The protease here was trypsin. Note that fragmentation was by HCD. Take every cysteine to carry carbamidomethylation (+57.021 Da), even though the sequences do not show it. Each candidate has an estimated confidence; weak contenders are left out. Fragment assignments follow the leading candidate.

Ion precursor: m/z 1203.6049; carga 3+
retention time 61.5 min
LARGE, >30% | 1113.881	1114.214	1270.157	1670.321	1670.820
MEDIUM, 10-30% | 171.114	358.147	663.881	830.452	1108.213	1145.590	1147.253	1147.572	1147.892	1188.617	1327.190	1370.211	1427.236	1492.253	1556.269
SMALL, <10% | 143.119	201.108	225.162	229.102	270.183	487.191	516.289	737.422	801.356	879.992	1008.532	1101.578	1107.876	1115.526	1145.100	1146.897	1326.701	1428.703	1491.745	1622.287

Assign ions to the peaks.
516.289 is y9++, 663.881 is y12++, 737.422 is y13++, 830.452 is y15++, 879.992 is y16++, 1008.532 is y18++, 1101.578 is y19++, 1145.100 is y20++, 1188.617 is y21++, 1270.157 is y22++, 1326.701 is y23++, 1370.211 is y24++, 1427.236 is y25++, 1491.745 is y26++, 1556.269 is y27++, 1670.321 is y29++, 1113.881 is y29+++, 1146.897 is y30+++, 171.114 is b2+, 270.183 is b3+, 201.108 is y4-NH3++, 143.119 is a2+, 358.147 is internal-PME, 487.191 is internal-PMEE, 1114.214 is y29+++ M+1, 1492.253 is y26++ M+1, 1670.820 is y29++ M+1

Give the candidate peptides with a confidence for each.
GLVPMEENSIYSSWQEVGEFPVVVQRTEAATR
P(correct): 99%
Other candidates: n/a